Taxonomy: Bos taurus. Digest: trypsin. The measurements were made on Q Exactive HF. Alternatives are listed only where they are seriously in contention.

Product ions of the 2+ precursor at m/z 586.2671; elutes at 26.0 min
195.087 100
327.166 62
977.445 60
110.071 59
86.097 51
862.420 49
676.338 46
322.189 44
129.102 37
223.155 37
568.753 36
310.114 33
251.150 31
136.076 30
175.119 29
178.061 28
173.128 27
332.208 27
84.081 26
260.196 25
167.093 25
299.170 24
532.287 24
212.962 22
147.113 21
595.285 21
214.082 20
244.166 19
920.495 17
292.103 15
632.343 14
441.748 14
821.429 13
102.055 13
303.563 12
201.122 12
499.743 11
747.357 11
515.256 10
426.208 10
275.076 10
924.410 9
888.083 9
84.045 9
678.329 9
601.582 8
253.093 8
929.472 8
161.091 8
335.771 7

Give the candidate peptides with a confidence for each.
GHDWGSPPYR (near certain)

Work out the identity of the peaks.
y1 = 175.12, y4 = 532.29, y6 = 676.34, y7 = 862.42, y8 = 977.45, b2 = 195.09, b3 = 310.11, y4-NH3 = 515.26, b3-H2O = 292.10, a2 = 167.09, imm H = 110.07, imm Y = 136.08

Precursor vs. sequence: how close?
Using the theoretical m/z of 586.2676, one obtains an error of -0.9 ppm.